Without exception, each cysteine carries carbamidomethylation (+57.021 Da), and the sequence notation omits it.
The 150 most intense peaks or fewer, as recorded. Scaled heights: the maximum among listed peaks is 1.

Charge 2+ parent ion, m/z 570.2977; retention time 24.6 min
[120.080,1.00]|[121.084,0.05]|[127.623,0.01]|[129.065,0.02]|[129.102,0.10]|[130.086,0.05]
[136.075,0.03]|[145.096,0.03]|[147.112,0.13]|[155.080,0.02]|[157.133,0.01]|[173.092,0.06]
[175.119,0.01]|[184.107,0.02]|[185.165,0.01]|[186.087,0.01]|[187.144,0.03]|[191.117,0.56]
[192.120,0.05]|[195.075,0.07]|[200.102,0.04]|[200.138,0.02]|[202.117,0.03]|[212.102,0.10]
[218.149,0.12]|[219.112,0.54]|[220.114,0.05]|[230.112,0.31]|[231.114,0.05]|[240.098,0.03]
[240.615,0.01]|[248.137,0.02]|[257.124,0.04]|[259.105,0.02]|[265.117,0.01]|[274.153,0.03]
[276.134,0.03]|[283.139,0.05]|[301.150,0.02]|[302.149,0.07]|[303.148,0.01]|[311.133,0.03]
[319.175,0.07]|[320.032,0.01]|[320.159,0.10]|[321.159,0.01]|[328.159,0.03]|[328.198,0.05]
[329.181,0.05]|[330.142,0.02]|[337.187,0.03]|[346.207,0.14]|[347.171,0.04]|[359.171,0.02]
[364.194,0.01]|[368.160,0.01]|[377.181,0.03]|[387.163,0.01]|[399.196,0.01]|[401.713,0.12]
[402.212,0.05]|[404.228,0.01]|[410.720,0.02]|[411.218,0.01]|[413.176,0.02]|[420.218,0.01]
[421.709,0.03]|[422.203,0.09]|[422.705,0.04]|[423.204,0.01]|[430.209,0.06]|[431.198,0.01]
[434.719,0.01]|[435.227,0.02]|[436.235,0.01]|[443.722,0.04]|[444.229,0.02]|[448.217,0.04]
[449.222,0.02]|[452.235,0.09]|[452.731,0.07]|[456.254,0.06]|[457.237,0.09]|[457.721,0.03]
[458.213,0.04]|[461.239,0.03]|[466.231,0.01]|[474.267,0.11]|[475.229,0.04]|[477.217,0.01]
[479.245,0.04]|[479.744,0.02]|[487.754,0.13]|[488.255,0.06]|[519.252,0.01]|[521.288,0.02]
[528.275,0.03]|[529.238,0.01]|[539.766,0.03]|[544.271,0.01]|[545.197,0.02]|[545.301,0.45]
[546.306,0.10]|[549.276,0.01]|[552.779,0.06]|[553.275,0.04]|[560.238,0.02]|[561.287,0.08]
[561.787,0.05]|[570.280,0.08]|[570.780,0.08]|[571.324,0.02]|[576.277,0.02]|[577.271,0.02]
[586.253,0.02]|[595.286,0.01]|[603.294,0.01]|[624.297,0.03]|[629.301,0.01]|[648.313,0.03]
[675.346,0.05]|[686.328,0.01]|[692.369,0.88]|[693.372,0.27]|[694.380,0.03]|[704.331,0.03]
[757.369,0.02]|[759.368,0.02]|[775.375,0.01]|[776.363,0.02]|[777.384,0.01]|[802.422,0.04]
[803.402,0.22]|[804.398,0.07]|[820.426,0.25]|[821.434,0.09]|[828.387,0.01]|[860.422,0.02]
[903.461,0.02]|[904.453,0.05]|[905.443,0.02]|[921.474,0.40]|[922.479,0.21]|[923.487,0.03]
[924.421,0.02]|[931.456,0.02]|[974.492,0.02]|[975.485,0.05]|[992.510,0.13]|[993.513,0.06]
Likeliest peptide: FATQFAQQAK - confident
PTMs: none
Elemental formula: C52H78N14O15
Precursor mass error: +3.3 ppm
Intensity explained: 81%
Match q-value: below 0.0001
Protein match: C2H2-type domain-containing protein (die-1, A0A131MCL4)
Location: 124-133
Measured neutral mass: 1138.581 Da
Fragment assignments:
mz,ion
147.112,y1
218.149,y2
346.207,y3
474.267,y4
545.301,y5
692.369,y6
820.426,y7
410.720,y7++
921.474,y8
461.239,y8++
992.510,y9
219.112,b2
320.159,b3
448.217,b4
595.286,b5
129.102,y1-H2O
130.086,y1-NH3
200.138,y2-H2O
328.198,y3-H2O
329.181,y3-NH3
456.254,y4-H2O
457.237,y4-NH3
528.275,y5-NH3
675.346,y6-NH3
803.402,y7-NH3
903.461,y8-H2O
904.453,y8-NH3
452.235,y8-H2O++
452.731,y8-NH3++
974.492,y9-H2O
975.485,y9-NH3
487.754,y9-H2O++
302.149,b3-H2O
430.209,b4-H2O
577.271,b5-H2O
648.313,b6-H2O
776.363,b7-H2O
191.117,a2
561.287,precursor-H2O++
145.096,internal-AT-CO
155.080,internal-AT-H2O
173.092,internal-AT
200.102,internal-AQ
202.117,internal-TQ-CO
212.102,internal-TQ-H2O
230.112,internal-TQ
248.137,internal-QF-CO
257.124,internal-QQ
276.134,internal-QF
283.139,internal-ATQ-H2O
301.150,internal-ATQ
328.159,internal-AQQ
347.171,internal-QFA
359.171,internal-TQF-H2O
377.181,internal-TQF
399.196,internal-AQQA
475.229,internal-QFAQ
120.080,F immonium
121.084,F immonium iso1
192.120,a2 iso1
220.114,b2 iso1
231.114,internal-TQ iso1
321.159,b3 iso1
411.218,y7++ iso1
449.222,b4 iso1
488.255,y9-H2O++ iso1
546.306,y5 iso1
561.787,precursor-H2O++ iso1
693.372,y6 iso1
694.380,y6 iso2
804.398,y7-NH3 iso1
821.434,y7 iso1
922.479,y8 iso1
923.487,y8 iso2
993.513,y9 iso1

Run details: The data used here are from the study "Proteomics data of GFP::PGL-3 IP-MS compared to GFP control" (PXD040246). Sampled organism(s): Caenorhabditis elegans. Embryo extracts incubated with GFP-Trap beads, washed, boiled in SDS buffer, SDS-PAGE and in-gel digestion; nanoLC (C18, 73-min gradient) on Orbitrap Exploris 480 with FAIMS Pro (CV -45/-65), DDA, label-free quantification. The sample: material: embryos; treatment: heat stress (26 °C); extract: GFP-Trap immunoprecipitation. Enzyme used for proteolysis: trypsin. Spectra were recorded on Orbitrap Exploris 480 using HCD fragmentation.